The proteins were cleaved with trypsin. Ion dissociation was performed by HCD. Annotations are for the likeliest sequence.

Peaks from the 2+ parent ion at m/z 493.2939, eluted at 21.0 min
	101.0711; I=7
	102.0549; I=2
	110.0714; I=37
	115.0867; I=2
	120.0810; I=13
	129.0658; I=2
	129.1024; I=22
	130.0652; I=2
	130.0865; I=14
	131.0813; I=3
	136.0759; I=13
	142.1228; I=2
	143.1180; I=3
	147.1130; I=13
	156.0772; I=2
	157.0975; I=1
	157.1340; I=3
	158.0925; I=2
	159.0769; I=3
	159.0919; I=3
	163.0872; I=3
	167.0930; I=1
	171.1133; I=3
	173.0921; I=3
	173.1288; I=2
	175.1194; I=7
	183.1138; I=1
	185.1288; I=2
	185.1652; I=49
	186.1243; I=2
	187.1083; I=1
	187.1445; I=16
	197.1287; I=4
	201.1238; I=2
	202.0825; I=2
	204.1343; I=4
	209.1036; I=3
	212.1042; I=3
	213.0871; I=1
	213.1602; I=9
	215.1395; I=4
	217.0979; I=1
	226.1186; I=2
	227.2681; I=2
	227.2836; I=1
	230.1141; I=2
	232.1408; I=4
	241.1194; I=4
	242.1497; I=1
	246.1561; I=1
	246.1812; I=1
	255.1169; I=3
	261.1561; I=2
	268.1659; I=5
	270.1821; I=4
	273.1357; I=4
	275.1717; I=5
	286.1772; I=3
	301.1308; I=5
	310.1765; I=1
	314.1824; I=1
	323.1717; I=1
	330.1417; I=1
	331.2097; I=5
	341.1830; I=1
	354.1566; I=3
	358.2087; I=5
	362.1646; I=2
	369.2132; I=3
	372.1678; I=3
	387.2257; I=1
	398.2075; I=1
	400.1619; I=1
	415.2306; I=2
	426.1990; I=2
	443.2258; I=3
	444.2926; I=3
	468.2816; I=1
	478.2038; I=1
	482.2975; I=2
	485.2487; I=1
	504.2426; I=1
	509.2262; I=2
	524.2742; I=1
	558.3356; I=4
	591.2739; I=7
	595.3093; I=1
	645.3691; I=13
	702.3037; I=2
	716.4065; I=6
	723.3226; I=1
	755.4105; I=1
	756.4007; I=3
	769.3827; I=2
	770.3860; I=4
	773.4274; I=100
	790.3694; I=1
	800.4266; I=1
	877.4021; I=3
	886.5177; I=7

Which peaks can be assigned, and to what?
ion	m/z
y8	773.4274
a2	185.1652
b2	213.1602
y1	175.1194
y9	886.5177
y3	331.2097
internal GLV	270.1821
y2	232.1408
y6	558.3356
y8-NH3	756.4007
y4	444.2926
y1-NH3	158.0925
y3-NH3	314.1824
internal TNGG	330.1417
y8-H2O	755.4105

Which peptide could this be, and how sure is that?
VLTNGGLVGR - 99%

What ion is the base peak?
At m/z 773.4274: y8, corresponding to the last 8 residues (TNGGLVGR), charge 1+.